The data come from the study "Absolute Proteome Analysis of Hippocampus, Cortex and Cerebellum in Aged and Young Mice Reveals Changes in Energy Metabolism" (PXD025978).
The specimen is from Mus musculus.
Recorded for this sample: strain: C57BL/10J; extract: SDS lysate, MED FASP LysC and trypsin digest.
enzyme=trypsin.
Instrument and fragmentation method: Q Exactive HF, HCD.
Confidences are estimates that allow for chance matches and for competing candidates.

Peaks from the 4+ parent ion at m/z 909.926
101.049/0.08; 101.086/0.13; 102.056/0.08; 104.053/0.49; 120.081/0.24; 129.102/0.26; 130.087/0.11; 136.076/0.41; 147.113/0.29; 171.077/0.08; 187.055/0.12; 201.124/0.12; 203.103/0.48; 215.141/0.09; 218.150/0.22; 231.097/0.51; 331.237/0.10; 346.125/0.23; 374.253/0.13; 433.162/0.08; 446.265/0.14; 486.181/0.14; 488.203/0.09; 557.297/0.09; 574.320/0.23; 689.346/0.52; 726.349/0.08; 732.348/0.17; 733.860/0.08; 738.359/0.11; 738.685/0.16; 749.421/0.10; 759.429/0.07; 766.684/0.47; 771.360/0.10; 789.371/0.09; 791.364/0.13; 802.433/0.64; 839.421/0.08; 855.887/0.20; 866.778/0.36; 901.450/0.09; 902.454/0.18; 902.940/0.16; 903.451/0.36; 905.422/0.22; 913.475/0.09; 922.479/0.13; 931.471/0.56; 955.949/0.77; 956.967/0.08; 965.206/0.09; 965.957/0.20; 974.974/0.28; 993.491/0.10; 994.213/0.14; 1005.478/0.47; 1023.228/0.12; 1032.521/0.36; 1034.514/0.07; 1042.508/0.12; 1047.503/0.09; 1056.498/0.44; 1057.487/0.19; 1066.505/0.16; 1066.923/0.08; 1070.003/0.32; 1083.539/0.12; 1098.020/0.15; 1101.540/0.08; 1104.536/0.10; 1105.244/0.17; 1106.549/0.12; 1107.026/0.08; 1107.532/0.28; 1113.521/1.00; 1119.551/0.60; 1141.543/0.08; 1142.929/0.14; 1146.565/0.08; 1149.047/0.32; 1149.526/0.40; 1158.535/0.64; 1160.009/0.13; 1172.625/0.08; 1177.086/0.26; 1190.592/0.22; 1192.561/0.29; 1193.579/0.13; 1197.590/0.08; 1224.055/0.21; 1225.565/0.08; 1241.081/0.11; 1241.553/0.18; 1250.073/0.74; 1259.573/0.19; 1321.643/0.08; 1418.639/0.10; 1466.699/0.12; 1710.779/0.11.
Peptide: KEDDSLTIFGVAERDQGSYTCMASTELDQDLAK (prob. 0.99)
Modified residues: none; Intensity explained: 46%; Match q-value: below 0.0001; Source protein: Neurofascin (Nfasc, Q810U3); Protein's organism: Mus musculus; Measured neutral mass: 3635.675 Da
Peaks accounted for: y1 at 147.11 | y2 at 218.15 | y3 at 331.24 | y4 at 446.27 | y5 at 574.32 | y6 at 689.35 | y7 at 802.43 | y8 at 931.47 | y9 at 1032.52 | y10 at 1119.55 | y11 at 1190.59 | y12 at 1321.64 | b4 at 488.20 | b7 at 789.37 | b8 at 902.45 | b10 at 1106.55 | b16++ at 902.94 | b18++ at 974.97 | b19++ at 1056.50 | b20++ at 1107.03 | b20+++ at 738.36 | b21++ at 1158.54 | b22++ at 1224.06 | b23++ at 1259.57 | y1-H2O at 129.10 | y1-NH3 at 130.09 | y2-NH3 at 201.12 | y5-NH3 at 557.30 | y8-H2O at 913.48 | y10-H2O at 1101.54 | y27-NH3++ at 1466.70 | b7-H2O at 771.36 | b18-H2O++ at 965.96 | b19-H2O++ at 1047.50 | b20-H2O++ at 1098.02 | b21-H2O++ at 1149.53 | precursor-H2O++++ at 905.42 | LT internal at 215.14 | imm(E) at 102.06 | imm(M) at 104.05 | imm(F) at 120.08 | imm(Y) at 136.08
Probably mixed in: TEDSASEVTVEDSGESLEDLMARMK, charge 3, m/z 910.41; its peaks: b2 at 231.10 | b3 at 346.13 | y6 at 749.42 | y8 at 993.49 | y15 at 1710.78